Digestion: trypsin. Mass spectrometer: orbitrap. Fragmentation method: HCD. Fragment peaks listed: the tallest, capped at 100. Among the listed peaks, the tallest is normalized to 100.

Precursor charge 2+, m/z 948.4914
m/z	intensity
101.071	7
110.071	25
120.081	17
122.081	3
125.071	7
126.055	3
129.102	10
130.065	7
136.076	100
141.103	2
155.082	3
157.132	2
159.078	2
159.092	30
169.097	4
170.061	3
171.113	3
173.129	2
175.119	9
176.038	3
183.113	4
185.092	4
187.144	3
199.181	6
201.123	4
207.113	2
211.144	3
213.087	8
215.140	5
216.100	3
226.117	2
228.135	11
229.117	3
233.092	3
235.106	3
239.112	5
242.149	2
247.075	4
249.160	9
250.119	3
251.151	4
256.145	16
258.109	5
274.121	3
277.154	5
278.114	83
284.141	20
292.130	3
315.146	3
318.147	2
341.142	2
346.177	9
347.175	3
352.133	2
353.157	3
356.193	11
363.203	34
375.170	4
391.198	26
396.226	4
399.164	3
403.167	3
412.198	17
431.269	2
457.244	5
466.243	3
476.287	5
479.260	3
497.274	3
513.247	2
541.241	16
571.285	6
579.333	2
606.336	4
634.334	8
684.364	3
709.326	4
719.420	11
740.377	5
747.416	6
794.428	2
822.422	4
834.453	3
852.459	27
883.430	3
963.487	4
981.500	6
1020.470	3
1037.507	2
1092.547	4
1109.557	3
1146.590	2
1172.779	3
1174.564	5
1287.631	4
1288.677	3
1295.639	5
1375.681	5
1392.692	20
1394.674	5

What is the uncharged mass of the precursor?
The m/z less the proton mass (1.00728), all multiplied by 2, is 1894.968 Da.

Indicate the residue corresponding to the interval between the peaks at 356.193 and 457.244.
The difference is 101.051, which corresponds to threonine (T), residue mass 101.048.

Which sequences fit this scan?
{"GGYILPWQEPALNTHLS": "99%"}

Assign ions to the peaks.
{"immonium Q": 101.071, "immonium H": 110.071, "immonium Y": 136.076, "internal PA-CO": 141.103, "immonium W": 159.092, "internal PA": 169.097, "y2-H2O": 201.123, "internal LP": 211.144, "internal NT": 216.100, "internal LN": 228.135, "internal TH": 239.112, "internal YI-CO": 249.160, "a3": 250.119, "internal HL": 251.151, "internal PW-CO": 256.145, "internal QE": 258.109, "internal YI": 277.154, "b3": 278.114, "internal PW": 284.141, "internal WQ": 315.146, "internal NTH": 353.157, "y3": 356.193, "a4": 363.203, "b4": 391.198, "internal PALN": 396.226, "internal PWQ": 412.198, "y4": 457.244, "internal LNTH": 466.243, "internal PALNT": 497.274, "internal PWQE": 541.241, "y5": 571.285, "internal PALNTH": 634.334, "y6": 684.364, "internal PWQEPA": 709.326, "y8-H2O": 834.453, "y8": 852.459, "y9-H2O": 963.487, "y9": 981.500, "y10": 1109.557, "y11": 1295.639, "y12": 1392.692}